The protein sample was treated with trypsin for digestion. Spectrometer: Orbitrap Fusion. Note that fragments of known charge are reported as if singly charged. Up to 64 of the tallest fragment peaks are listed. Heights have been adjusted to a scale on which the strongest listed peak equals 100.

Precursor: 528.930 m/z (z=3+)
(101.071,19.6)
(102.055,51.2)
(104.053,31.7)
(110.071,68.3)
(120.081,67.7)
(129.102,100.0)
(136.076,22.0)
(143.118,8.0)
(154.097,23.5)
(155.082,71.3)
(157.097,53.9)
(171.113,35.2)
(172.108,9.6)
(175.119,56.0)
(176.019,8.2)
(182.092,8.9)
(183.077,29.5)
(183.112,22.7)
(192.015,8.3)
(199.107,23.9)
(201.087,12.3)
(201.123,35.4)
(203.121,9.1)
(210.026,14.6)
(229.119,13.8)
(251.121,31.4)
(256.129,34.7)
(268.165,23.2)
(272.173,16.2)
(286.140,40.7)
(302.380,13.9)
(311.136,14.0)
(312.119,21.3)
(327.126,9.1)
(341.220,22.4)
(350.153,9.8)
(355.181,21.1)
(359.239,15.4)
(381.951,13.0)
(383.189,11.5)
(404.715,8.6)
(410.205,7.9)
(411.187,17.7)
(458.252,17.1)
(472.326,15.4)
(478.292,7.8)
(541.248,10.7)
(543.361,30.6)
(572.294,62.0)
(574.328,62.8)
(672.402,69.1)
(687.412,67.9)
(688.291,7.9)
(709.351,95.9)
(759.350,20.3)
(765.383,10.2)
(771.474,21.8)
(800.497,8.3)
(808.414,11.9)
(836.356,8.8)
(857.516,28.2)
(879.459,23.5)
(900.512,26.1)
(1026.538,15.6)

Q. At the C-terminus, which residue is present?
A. Arginine, written R.

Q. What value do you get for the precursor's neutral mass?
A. Multiplying (m/z − 1.00728) by 3 gives a neutral mass of 1583.768 Da.

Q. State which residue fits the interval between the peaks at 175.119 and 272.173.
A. Measured gap 97.054 versus residue mass 97.053: a match to proline (P).

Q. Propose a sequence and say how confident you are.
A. QAEVMFAVHNWPR
Confidence: high, 99%

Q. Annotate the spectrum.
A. y1 = 175.119; y2 = 272.173; y3 = 458.252; y4 = 572.294; y5 = 709.351; y5^2+ = 355.181; y6^2+ = 404.715; y7 = 879.459; b2-18 = 182.092; b2-17 = 183.077; b3-18 = 311.136; b3-17 = 312.119; b4-18 = 410.205; b4-17 = 411.187; b5-18 = 541.248; b7-18 = 759.350; a1 = 101.071; a2 = 172.108; int. MFA = 350.153; Imm-E = 102.055; Imm-M = 104.053; Imm-H = 110.071; Imm-F = 120.081